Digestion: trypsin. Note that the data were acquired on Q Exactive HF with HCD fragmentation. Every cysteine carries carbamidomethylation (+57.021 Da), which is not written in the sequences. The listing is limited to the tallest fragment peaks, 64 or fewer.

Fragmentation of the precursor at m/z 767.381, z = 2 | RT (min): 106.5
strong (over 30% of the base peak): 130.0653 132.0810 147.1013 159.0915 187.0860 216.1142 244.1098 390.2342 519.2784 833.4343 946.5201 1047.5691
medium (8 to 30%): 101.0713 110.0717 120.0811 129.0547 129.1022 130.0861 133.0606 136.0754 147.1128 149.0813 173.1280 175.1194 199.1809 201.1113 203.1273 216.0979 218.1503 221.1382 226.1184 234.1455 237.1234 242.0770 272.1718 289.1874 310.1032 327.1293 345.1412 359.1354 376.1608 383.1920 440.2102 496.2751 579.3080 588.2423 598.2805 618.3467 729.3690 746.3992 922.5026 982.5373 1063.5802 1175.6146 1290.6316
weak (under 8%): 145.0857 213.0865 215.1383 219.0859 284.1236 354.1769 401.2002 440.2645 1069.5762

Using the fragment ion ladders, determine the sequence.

A neutral mass of 1532.747 Da follows from the precursor at m/z 767.381 with charge 2+.

y ladder as read from the C-terminus, with water plus a proton (19.018) as the base:
y1 147.1128: +128.0950 = K
y2 218.1503: +71.0375 = A
y3 289.1874: +71.0371 = A
y4 390.2342: +101.0468 = T
y5 519.2784: +129.0442 = E
y6 618.3467: +99.0683 = V
y7 746.3992: +128.0525 = Q
y8 833.4343: +87.0351 = S
y9 946.5201: +113.0858 = L/I
y10 1047.5691: +101.0490 = T
How far from the last y ion to MH+? 486.19 = a gap that this step does not resolve

Series: b; read from: N-terminus; start: a proton (1.007):
b2 244.1098: +243.1025 = possibly D + K, or D + Q, or E + N, or G + W (order not shown)
b3 359.1354: +115.0256 = D
b5 588.2423: +229.1069 = possibly Q + T (order not shown)

Given the precursor mass, the b ion at 359.1354 and the y ion at 1047.5691 break bonds that are 128.06 apart: Q

The steps fix {243.1025}DQTLSQVETAAK, where a mass stands for residues that they leave open. Mass does not tell L from I, so L stands for either.

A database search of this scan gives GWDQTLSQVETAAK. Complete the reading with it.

243.1025 Da is GW, whose residues add up to 243.101.
Total: 1532.747 Da calculated, 1532.747 Da from the precursor.

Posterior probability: 99%
Peak labels: b2 at 244.1098, y8 at 833.4343, a2 at 216.1142, y4 at 390.2342, y9 at 946.5201, y10 at 1047.5691, y5 at 519.2784, immonium W at 159.0915, y1 at 147.1128, b3 at 359.1354, y1-18 at 129.1022, y2 at 218.1503, y6 at 618.3467, y3 at 289.1874, int. DQT-18 at 327.1293, y1-17 at 130.0861, y7 at 746.3992, immonium Q at 101.0713, int. DQT at 345.1412, int. SQ at 216.0979, y11-18^2 at 579.3080, b5 at 588.2423, int. VETA at 401.2002, int. TL at 215.1383